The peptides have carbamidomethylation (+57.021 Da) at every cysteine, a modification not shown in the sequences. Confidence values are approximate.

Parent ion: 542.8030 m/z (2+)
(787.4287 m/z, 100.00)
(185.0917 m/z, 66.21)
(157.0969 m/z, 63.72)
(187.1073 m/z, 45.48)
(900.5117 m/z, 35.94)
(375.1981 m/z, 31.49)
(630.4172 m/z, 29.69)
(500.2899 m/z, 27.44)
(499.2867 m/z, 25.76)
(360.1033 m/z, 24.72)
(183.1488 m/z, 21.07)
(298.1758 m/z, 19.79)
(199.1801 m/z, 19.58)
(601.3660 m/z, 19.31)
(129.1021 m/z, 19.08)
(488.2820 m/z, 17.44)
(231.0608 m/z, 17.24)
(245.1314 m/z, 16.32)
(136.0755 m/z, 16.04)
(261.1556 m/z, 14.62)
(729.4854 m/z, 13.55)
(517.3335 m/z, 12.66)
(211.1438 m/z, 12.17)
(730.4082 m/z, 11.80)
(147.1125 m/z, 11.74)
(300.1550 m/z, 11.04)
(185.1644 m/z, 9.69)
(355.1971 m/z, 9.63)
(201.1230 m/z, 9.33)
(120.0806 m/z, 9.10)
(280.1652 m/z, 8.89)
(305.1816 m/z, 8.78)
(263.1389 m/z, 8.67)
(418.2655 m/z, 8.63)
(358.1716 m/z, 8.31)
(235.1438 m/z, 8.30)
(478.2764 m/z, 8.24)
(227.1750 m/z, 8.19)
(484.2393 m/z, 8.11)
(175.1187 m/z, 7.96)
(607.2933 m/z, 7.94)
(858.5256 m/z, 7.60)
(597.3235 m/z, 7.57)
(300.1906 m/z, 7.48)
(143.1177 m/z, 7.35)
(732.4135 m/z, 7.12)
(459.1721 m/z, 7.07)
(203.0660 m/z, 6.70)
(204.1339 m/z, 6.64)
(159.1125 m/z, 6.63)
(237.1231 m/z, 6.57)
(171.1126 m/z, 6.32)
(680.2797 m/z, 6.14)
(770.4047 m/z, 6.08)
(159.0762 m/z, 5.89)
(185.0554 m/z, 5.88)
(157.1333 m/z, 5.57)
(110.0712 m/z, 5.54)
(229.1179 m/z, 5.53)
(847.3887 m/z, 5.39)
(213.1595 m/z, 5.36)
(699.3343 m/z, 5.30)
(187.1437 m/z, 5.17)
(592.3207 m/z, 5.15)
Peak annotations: {"y1-H2O": 129.10, "int(IG-CO)": 143.12, "y1": 147.11, "a2": 157.10, "int(IG)": 171.11, "int(PI-CO)": 183.15, "b2": 185.09, "int(LI-CO)": 199.18, "int(PI)": 211.14, "int(LI)": 227.18, "y2": 261.16, "b3-H2O": 280.17, "b3": 298.18, "int(IGE)": 300.16, "b4": 355.20, "y3-NH3": 358.17, "y3": 375.20, "b5": 484.24, "y4": 488.28, "y9^2": 499.29, "b6": 597.32, "y5": 601.37, "y6": 730.41, "y7-NH3": 770.40, "y7": 787.43, "y8": 900.51}
Peptide: SPIGELINNK (prob. 0.99)
PTMs: none | Theoretical neutral mass: 1083.5924 Da | Error: -0.9 ppm | Intensity explained: 58% | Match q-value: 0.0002 | Protein: Ribosomal protein uL3 glutamine methyltransferase (prmB, P39199) | Measured neutral mass: 1083.591 Da | Residues whose order the peaks leave open: none

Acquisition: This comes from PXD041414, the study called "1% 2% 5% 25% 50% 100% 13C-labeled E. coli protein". Source organism: Escherichia coli. Escherichia coli was grown in M9 medium with glucose at several 13C atom abundances (natural abundance up to 99%) to provide partially labelled proteomes for developing and testing Aerith, a software tool that simulates and visualises isotopic envelopes of labelled peptides and metabolites. A few 50% runs were re-acquired with different precursor isolation windows. Conditions of this sample: material: cells; medium: M9 minimal medium with glucose; extract: TCA-acetone protein extract, FASP tryptic digest; treatment: 13C-glucose labelling; dose: 5% 13C atom abundance. enzyme=trypsin. MS/MS on Orbitrap Fusion, fragmentation by HCD.